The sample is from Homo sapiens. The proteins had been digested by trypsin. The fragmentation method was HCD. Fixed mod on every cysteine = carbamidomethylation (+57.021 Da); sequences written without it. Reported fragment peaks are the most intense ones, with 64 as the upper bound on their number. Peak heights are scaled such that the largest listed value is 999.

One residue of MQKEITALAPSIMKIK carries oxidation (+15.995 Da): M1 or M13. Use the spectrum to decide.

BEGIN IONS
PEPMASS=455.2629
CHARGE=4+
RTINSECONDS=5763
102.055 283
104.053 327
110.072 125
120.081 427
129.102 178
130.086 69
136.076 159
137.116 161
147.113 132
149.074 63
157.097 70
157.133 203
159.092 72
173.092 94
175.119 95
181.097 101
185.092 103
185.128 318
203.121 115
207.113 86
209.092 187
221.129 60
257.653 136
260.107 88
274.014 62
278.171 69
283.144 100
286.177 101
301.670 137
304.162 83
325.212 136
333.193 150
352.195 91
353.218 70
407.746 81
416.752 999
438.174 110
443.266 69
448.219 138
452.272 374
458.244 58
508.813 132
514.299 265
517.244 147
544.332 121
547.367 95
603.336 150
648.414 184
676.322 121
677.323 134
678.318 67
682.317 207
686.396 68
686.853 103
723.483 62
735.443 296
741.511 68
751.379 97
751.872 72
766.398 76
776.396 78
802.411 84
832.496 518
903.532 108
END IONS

Ion(s) y7^2+ at 416.752, y8^2+ at 452.272 and y7 at 832.496: match for M13, no match for M1. M13 bears the modification, and the peptide is MQKEITALAPSIM(ox)KIK.

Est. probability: 0.99
Ions assigned: 102.055: Imm-E, 104.053: Imm-M, 129.102: y1-H2O, 130.086: y1-NH3, 147.113: y1, 260.107: b2, 278.171: y7^3+, 286.177: ITA internal, 353.218: ALAP internal, 407.746: y7-H2O^2+, 416.752: y7^2+, 443.266: y8-H2O^2+, 452.272: y8^2+, 508.813: y9^2+, 517.244: b4, 544.332: y10^2+, 648.414: y5, 735.443: y6, 802.411: b7, 832.496: y7, 903.532: y8